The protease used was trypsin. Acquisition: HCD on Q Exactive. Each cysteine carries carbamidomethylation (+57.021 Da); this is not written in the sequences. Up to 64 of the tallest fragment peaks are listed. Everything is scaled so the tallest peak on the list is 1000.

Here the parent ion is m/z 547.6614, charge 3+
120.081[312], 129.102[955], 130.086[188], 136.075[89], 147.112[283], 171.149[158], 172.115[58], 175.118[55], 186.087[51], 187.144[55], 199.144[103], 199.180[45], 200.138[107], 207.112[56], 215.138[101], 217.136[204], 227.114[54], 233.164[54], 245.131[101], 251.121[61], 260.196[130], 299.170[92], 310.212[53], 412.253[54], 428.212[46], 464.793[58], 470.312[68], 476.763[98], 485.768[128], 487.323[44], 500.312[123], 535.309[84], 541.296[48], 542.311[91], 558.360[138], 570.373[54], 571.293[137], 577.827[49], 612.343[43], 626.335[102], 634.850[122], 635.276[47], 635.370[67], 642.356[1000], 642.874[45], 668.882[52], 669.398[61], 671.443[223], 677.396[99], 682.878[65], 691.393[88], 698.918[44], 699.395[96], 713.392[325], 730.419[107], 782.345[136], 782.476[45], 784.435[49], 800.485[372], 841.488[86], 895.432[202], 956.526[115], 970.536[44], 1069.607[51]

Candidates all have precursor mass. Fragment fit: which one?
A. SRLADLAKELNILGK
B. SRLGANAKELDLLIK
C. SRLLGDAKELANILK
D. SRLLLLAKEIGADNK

Option C, SRLLGDAKELANILK.

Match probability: 0.99
Fragment matches: 642.356 = b6, 129.102 = y1-18, 800.485 = y7, 713.392 = b7, 147.112 = y1, 671.443 = y6, 130.086 = y1-17, 558.360 = y5, 260.196 = y2, 485.768 = b9^2, 500.312 = y9^2, 634.850 = b12^2, 200.138 = int AK, 626.335 = b12-17^2, 476.763 = b9-18^2, 299.170 = int LAN, 542.311 = b10^2, 691.393 = b13^2, 841.488 = b8, 470.312 = b4, 682.878 = b13-17^2, 464.793 = y8^2, 187.144 = y3^2, 412.253 = int LANI, 227.114 = b2-17, 186.087 = int AN, 577.827 = b11^2, 428.212 = int ELAN, 642.874 = y12^2, 782.476 = y7-18, 970.536 = b9, 487.323 = y4